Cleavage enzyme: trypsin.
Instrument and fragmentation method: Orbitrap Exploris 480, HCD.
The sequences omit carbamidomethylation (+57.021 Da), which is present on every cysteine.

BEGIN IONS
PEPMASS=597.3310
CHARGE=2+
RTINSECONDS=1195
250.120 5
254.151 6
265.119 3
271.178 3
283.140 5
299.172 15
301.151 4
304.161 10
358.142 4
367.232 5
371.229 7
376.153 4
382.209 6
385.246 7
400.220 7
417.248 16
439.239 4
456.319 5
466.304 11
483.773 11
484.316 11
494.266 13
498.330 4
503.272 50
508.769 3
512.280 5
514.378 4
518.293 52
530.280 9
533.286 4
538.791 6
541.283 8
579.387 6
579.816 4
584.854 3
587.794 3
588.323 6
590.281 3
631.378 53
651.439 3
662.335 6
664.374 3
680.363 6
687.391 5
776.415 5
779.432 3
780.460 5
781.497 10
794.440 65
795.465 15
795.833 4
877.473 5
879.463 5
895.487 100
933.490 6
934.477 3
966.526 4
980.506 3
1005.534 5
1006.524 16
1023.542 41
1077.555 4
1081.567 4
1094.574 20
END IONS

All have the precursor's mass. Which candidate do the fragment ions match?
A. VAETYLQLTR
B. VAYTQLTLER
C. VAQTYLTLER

Best fit: C
Matches among the b and y ions: 3 for A, 7 for B and 11 for C.

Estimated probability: 99%
Annotation: 265.119 (internal TY) | 271.178 (a3) | 283.140 (internal AQT-H2O) | 299.172 (b3) | 301.151 (internal AQT) | 304.161 (y2) | 382.209 (b4-H2O) | 400.220 (b4) | 417.248 (y3) | 439.239 (y7-H2O^2) | 503.272 (y8-H2O^2) | 512.280 (y8^2) | 518.293 (y4) | 538.791 (y9-H2O^2) | 588.323 (prec-H2O^2) | 631.378 (y5) | 794.440 (y6) | 877.473 (y7-H2O) | 895.487 (y7) | 1005.534 (y8-H2O) | 1006.524 (y8-NH3) | 1023.542 (y8) | 1077.555 (y9-NH3) | 1094.574 (y9)